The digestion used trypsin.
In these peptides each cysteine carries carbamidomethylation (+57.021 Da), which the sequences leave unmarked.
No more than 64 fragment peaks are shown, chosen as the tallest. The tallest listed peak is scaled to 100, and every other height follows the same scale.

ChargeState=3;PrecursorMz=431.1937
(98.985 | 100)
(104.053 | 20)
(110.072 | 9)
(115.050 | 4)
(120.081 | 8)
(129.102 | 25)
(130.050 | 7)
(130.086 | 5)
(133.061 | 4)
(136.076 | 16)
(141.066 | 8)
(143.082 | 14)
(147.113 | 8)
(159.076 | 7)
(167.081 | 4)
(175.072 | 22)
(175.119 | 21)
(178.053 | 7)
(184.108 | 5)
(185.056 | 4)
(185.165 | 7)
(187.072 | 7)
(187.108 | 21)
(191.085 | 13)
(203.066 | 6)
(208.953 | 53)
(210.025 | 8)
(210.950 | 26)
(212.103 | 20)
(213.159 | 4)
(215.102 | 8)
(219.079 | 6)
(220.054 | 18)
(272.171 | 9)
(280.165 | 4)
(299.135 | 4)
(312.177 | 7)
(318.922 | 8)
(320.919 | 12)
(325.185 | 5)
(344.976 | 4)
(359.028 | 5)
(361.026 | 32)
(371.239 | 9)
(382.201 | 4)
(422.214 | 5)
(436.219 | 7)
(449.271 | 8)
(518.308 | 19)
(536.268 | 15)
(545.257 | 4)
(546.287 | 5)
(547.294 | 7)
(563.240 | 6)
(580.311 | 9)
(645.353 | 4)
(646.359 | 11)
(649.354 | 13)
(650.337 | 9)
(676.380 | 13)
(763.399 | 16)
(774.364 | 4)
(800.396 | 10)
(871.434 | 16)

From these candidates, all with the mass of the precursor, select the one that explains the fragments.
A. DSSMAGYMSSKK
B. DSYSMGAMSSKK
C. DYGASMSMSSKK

Option: A; peptide: DSSMAGYMSSKK. Tally of matched b and y ions: 8 for A, 5 for B and 3 for C.

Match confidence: confident
Identified fragments:
129.10	y1-H2O
175.07	a2
104.05	Imm-M
871.43	y8
136.08	Imm-Y
800.40	y7
580.31	y5
147.11	y1
449.27	y4
436.22	y8++
203.07	b2
130.09	y1-NH3
185.06	b2-H2O
545.26	y10++